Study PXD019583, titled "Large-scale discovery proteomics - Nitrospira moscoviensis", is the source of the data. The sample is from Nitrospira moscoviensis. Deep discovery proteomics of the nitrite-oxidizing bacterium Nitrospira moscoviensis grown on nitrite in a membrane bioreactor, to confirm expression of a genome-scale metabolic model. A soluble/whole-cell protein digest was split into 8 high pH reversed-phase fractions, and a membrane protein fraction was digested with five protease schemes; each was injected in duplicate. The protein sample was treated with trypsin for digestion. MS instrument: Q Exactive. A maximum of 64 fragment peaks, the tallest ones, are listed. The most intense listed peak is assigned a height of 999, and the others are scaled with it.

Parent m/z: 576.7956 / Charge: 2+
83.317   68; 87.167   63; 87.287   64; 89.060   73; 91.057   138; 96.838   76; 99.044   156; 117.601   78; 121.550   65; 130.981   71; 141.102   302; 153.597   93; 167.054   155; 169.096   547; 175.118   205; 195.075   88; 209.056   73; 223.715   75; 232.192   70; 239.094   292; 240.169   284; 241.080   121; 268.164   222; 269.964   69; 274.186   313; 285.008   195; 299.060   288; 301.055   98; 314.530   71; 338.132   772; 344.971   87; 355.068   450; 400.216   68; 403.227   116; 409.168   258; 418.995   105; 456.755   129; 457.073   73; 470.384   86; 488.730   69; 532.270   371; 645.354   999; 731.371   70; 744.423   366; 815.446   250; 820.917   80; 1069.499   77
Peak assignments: 175.118: y1, 274.186: y2, 403.227: y3, 532.270: y4, 645.354: y5, 744.423: y6, 815.446: y7, 456.755: y8^2+, 241.080: b2, 338.132: b3, 409.168: b4, 141.102: internal-PA-CO, 169.096: internal-PA, 268.164: internal-PAV
Rank 1: [Gln->pyro-Glu]-QEPAVLEEVR
Probability correct: 99%
Formula: C50H81N13O18; Calculated mass: 1151.5823 Da; Error: -4.9 ppm; Share of listed intensity explained: 56%; Bonds covered: 8 of 9; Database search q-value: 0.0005; From protein: Serine hydroxymethyltransferase (glyA, A0A0K2G6K8); Residues: 395-404; Protein's organism: Nitrospira moscoviensis; Stretches of unproven order: Q1-E2